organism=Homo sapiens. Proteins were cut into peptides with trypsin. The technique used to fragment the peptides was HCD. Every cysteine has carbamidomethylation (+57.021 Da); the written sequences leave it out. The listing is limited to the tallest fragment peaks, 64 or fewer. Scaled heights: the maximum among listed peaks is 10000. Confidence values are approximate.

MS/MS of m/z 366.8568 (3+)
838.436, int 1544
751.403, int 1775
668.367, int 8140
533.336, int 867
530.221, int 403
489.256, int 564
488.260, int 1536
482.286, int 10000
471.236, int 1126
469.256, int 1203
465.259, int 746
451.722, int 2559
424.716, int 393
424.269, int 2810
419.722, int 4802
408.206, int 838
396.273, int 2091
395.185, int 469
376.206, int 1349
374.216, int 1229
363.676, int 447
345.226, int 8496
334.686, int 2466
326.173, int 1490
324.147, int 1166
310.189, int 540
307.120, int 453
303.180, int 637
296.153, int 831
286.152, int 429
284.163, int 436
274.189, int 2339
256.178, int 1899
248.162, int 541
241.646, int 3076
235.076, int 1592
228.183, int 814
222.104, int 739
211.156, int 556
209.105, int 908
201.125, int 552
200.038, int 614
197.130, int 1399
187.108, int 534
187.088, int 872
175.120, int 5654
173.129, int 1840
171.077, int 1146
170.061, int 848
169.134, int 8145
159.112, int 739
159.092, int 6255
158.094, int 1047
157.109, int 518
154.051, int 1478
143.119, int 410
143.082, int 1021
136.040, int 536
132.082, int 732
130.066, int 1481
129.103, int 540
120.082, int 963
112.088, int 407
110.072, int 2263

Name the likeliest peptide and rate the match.
* PVSM(+15.99)WHAVR: 0.99

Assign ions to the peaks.
  175.120 y(1)+
  274.189 y(2)+
  345.226 y(3)+
  482.286 y(4)+
  241.646 y(4)++
  668.367 y(5)+
  334.686 y(5)++
  408.206 y(6)++
  451.722 y(7)++
  197.130 b(2)+
  284.163 b(3)+
  157.109 y(1)-H2O+
  158.094 y(1)-NH3+
  256.178 y(2)-H2O+
  465.259 y(4)-NH3+
  326.173 y(5)-NH3++
  751.403 y(6)-CH4SO+
  376.206 y(6)-CH4SO++
  838.436 y(7)-CH4SO+
  419.722 y(7)-CH4SO++
  169.134 a(2)+
  159.112 internal-VS-CO
  187.108 internal-VS
  209.105 internal-HA
  235.076 internal-SM(+15.99)
  296.153 internal-WH-CO
  324.147 internal-WH
  395.185 internal-WHA
  110.072 imm. H
  112.088 imm. R-NH3
  159.092 imm. W

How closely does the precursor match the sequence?
The expected m/z is 366.8553, making the error +4.1 ppm.